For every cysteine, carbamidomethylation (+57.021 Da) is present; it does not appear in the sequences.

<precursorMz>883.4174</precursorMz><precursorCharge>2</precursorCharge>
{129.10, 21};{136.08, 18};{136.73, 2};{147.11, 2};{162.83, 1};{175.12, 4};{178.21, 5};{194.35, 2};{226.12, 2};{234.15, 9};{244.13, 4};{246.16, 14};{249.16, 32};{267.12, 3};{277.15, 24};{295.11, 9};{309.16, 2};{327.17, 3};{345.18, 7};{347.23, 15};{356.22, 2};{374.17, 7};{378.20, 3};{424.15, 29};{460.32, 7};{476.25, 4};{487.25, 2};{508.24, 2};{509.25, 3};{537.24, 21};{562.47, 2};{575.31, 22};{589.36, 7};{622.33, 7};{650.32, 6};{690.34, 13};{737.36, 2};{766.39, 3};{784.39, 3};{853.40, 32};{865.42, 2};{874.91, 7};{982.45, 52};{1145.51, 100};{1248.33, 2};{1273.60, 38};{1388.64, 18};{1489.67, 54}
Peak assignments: 175.12 y1; 246.16 y2; 476.25 y4; 575.31 y5; 690.34 y6; 853.40 y7; 982.45 y8; 1145.51 y9; 1273.60 y10; 1388.64 y11; 1489.67 y12; 277.15 b2; 378.20 b3; 784.39 b6; 249.16 a2; 874.91 precursor-NH3²⁺; 244.13 internal DK; 327.17 internal TDK-H2O; 345.18 internal TDK; 508.24 internal TDKY; 136.08 immonium Y
Possible identities:
- YLTDKYEYDVTEAR, probability 99%
Modified residues: none | Theoretical neutral mass: 1764.8206 Da | Precursor error: -0.2 ppm | Matched intensity: 72% | Backbone bonds with an ion: 11 of 13 | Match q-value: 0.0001

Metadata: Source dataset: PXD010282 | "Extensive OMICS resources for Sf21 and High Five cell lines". The study's record names Spodoptera frugiperda and Trichoplusia ni. Sample conditions: strain: High Five; material: cells; extract: tryptic peptides, high pH reversed-phase prefractionated; method: MaxQuant Andromeda peak list, HCD FTMS. The digest was prepared with trypsin. Fragment m/z values are singly charged equivalents where a charge could be assigned, and as recorded otherwise.